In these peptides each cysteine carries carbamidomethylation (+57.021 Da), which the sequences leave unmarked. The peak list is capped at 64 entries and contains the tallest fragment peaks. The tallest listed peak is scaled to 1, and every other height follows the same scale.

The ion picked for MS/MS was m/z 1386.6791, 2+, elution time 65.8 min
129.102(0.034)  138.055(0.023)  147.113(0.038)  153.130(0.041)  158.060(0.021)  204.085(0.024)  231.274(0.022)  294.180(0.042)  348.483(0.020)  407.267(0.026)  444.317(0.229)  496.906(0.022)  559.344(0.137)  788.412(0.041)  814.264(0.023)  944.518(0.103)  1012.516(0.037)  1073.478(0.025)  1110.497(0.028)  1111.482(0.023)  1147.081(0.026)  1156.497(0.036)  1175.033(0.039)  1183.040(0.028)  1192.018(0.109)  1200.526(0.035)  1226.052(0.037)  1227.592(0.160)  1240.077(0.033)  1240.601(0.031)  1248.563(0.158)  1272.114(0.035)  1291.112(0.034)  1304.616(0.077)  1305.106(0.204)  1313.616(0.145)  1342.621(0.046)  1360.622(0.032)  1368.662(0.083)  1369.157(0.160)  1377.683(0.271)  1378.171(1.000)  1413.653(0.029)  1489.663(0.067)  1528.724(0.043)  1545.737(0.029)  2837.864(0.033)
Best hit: TGQIFKQ[Deamidated]TYSKFDTNSHNDDALLK [toss-up, 40%]; alternatively TGQ[Deamidated]IFKQTYSKFDTNSHNDDALLK [toss-up, 40%]; alternatively none of these [long shot, 20%]
Too few site-determining ions to place the modification firmly.
Observed mass: 2771.344 Da
What each peak is (top candidate): y1-H2O at 129.10; y1 at 147.11; y4 at 444.32; y5 at 559.34; y7 at 788.41; y9 at 1012.52; b20-NH3²⁺ at 1156.50; b21-NH3²⁺ at 1192.02; b21²⁺ at 1200.53; y11 at 1227.59; b22-NH3²⁺ at 1248.56; b23-H2O²⁺ at 1304.62; b23-NH3²⁺ at 1305.11; b23²⁺ at 1313.62; y12 at 1342.62; precursor-H2O²⁺ at 1377.68; precursor-NH3²⁺ at 1378.17; y13 at 1489.66; b13-NH3 at 1528.72; b13 at 1545.74

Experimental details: Taxon: Homo sapiens. Experimental condition: material: tumor tissue; clinical group: adamantinomatous craniopharyngioma. The enzyme used for digestion was trypsin. Data were collected with HCD fragmentation on Q Exactive Plus.